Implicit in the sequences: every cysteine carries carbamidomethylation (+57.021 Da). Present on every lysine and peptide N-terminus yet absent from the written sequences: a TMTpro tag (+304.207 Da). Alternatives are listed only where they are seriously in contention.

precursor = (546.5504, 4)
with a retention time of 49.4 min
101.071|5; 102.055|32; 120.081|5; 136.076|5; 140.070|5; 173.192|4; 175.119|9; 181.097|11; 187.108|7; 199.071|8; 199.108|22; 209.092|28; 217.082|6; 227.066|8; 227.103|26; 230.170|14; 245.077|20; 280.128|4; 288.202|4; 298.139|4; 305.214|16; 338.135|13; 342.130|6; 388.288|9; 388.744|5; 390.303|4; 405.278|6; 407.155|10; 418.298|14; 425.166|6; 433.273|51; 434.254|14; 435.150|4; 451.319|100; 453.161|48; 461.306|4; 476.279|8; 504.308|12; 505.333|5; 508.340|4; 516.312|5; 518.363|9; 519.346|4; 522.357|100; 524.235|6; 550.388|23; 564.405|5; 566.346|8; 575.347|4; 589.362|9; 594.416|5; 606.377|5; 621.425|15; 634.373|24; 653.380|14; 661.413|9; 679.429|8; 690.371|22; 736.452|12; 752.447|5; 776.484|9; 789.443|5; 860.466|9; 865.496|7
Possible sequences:
1. GAAADVEQGTVQVSDK | 0.99
Modified residues: only the fixed ones
Molecular formula: C80[13C]14H157N21[15N]4O33
Bonds covered: 9 of 15
Measured neutral mass: 2182.172 Da
Fragment assignments:
451.319 → y1
433.273 → b2
102.055 → E immonium
690.371 → b5
305.214 → tag ion
653.380 → y3
504.308 → b3
566.346 → y2
405.278 → a2
789.443 → b6
752.447 → y4
101.071 → Q immonium
575.347 → b4

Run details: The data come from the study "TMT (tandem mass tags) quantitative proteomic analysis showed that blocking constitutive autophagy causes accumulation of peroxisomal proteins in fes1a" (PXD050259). The sample analysed here came from Arabidopsis thaliana. Sample conditions: material: seedlings; medium: MS solid medium. Digest: trypsin. Data were collected with HCD fragmentation on Q Exactive HF.